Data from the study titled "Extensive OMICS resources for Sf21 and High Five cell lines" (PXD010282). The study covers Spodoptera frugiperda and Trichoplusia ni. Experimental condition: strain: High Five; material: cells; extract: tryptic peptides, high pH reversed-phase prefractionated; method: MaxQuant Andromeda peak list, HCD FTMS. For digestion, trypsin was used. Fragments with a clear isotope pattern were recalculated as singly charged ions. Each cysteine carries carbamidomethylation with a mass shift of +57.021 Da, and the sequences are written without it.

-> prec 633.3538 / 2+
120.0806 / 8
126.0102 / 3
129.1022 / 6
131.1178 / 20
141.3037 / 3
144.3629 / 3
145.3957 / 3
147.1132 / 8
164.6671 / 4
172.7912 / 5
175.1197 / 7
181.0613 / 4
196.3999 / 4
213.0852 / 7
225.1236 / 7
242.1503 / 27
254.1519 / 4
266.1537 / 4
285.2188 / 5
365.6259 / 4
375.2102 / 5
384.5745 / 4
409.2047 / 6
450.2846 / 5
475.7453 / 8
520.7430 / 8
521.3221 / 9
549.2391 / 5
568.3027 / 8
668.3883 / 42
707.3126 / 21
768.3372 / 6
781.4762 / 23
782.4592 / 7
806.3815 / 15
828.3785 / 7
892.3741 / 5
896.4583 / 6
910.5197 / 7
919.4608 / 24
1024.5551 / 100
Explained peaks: 147.11 -> y1 +K, 450.28 -> y3 +FR, 521.32 -> y4 +A, 668.39 -> y5 +F, 781.48 -> y6 +L, 910.52 -> y7 +E, 1024.56 -> y8 +N, 242.15 -> b2 +LQ, 129.10 -> y1-H2O, 568.30 -> y9-NH3^2, 225.12 -> b2-NH3, 120.08 -> immonium F
Top candidate: LQNELFAFRK, probability 99%
Molecular formula: C59H92N16O15
Error: +0.2 ppm
Bonds covered: 7 of 9
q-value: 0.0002
Stretches of unproven order: L1-Q2, F8-R9